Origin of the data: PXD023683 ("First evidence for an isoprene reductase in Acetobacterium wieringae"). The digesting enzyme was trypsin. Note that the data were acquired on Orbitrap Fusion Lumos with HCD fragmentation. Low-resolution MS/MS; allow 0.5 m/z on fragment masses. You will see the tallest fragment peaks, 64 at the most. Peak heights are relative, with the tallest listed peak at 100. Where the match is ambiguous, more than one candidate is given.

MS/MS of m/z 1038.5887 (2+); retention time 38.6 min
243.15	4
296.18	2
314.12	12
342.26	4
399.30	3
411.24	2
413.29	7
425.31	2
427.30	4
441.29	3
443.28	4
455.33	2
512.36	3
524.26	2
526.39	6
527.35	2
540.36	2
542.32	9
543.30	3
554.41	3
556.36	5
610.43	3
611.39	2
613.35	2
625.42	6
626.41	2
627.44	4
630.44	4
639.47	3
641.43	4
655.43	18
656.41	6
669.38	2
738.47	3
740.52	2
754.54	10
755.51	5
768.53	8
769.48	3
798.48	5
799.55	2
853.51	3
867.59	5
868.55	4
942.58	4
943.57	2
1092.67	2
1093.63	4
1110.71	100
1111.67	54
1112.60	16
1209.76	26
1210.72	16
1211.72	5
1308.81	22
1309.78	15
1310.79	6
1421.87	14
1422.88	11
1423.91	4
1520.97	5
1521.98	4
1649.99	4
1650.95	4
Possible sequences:
  LEAIEVIVVPAGSPAPGSTIR: very strong
Modified residues: none; Molecular formula: C93H158N24O29; Mass error: +0.1 ppm; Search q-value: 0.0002
Ions assigned: 243.15 b2, 296.18 b3-H2O, 314.12 b3, 399.30 a4, 427.30 b4, 556.36 b5, 613.35 y6-NH3, 627.44 a6, 630.44 y6, 655.43 b6, 656.41 b6 isotope, 740.52 a7, 768.53 b7, 769.48 b7 isotope, 798.48 y8, 799.55 y8 isotope, 867.59 b8, 942.58 y10, 943.57 y10 isotope, 1092.67 y12-H2O, 1093.63 y12-NH3, 1110.71 y12, 1111.67 y12 isotope, 1209.76 y13, 1210.72 y13 isotope, 1308.81 y14, 1309.78 y14 isotope, 1421.87 y15, 1422.88 y15 isotope, 1520.97 y16, 1521.98 y16 isotope, 1649.99 y17, 1650.95 y17 isotope